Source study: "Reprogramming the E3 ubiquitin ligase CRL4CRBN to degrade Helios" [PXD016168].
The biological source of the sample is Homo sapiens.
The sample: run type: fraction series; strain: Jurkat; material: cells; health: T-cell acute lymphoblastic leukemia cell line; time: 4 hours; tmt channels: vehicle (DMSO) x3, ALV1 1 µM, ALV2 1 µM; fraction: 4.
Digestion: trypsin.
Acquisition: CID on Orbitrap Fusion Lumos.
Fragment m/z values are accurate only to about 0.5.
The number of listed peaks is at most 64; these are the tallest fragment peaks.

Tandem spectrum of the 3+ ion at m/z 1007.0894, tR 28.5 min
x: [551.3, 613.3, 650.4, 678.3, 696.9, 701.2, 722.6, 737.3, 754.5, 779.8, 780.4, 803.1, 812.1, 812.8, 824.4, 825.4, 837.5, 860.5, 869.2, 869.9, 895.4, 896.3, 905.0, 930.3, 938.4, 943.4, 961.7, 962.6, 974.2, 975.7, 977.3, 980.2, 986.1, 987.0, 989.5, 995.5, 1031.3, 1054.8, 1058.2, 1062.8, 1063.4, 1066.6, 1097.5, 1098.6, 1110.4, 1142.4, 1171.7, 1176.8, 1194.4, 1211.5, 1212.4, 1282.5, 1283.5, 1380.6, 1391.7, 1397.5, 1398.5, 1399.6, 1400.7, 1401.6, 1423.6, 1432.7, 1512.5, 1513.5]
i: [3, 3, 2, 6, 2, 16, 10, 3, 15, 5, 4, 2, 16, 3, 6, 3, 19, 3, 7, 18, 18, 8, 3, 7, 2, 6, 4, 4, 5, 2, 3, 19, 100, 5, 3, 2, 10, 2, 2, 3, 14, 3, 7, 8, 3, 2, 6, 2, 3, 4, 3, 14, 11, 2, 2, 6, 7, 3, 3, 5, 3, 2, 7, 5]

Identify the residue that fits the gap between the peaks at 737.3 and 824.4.
gap=87.1; residue=serine (S); residue mass=87.0

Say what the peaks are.
y8	895.4
b11 2+	812.1
b10 2+	754.5
b16 2+	1063.4
y12	1282.5
y12 iso1	1283.5
b17 2+	1098.6
y8 iso1	896.3
y14	1512.5
y13 iso1	1398.5
y10	1097.5
y13	1397.5
y7	824.4
b3	678.3
y21 2+	1171.7
y14 iso1	1513.5
y11	1211.5
y4	551.3
y6	737.3
b13 2+	905.0
y7 iso1	825.4
y11 iso1	1212.4
y11-NH3	1194.4
b6	995.5

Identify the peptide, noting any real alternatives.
{"[TMT6plex]-RYEPYGM[Oxidation]YSDDDANSDASSVC[Carbamidomethyl]SER": "almost certain"}

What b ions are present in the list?
b3, b6, b10, b11, b13, b16 and b17.

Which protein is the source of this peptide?
CLIP-associating protein 1 (CLASP1, Q7Z460), residues 815 to 838.

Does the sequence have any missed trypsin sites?
1 skipped, after R1.

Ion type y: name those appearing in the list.
y4, y6, y7, y8, y10, y11, y12, y13, y14 and y21.